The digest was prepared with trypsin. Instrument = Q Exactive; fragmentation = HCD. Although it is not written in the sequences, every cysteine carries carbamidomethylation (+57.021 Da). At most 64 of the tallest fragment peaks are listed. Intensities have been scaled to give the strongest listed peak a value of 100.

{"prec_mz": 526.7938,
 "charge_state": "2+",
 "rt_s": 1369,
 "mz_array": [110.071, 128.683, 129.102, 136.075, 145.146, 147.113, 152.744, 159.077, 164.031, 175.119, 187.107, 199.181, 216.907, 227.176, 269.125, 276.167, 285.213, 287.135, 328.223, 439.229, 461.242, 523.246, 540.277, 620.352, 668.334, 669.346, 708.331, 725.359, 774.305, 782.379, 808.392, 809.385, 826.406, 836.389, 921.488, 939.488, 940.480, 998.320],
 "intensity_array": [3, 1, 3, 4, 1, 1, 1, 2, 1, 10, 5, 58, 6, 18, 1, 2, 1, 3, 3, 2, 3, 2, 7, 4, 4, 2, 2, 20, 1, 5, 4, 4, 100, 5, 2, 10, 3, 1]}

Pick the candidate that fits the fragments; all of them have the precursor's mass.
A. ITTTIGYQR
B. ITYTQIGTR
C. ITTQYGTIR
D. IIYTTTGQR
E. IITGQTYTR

Best fit: E
Count of matched b and y ions: 2 for A, 3 for B, 2 for C, 5 for D and 10 for E.

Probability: 0.99
Peak identities: imm Y at 136.075; internal-TG at 159.077; y1 at 175.119; a2 at 199.181; b2 at 227.176; internal-TGQ-H2O at 269.125; y2 at 276.167; internal-TGQ at 287.135; b3 at 328.223; y3 at 439.229; y8-H2O^2 at 461.242; y4-NH3 at 523.246; y4 at 540.277; y5 at 668.334; y6-NH3 at 708.331; y6 at 725.359; y7-H2O at 808.392; y7-NH3 at 809.385; y7 at 826.406; y8 at 939.488